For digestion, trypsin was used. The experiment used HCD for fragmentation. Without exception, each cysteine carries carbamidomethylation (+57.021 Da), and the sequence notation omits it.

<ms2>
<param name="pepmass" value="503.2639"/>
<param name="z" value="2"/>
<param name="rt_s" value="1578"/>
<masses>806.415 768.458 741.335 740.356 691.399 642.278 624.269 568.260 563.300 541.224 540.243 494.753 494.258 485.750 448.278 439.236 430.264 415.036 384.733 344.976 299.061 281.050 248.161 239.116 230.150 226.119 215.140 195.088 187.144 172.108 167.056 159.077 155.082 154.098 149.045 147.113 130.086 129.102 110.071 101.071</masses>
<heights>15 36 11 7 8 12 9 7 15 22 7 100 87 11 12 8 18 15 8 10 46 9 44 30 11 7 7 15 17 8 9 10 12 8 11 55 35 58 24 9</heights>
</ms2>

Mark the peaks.
101.071 [a1+], 129.102 [y1-H2O+], 130.086 [y1-NH3+], 147.113 [y1+], 172.108 [a2+], 230.150 [y2-H2O+], 248.161 [y2+], 430.264 [y4-H2O+], 439.236 [y8++], 448.278 [y4+], 494.258 [precursor-H2O++], 494.753 [precursor-NH3++], 540.243 [b5-H2O+], 541.224 [b5-NH3+], 563.300 [y5+], 642.278 [b6-NH3+], 691.399 [y6+], 740.356 [b7-H2O+], 741.335 [b7-NH3+], 806.415 [y7+]

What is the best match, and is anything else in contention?
QADKDTVTK (almost certain)

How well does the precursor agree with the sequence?
Error in ppm: -0.6 (calculated m/z 503.2642).

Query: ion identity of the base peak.
m/z 494.753 is due to precursor-NH3++, that is, the whole peptide after loss of ammonia.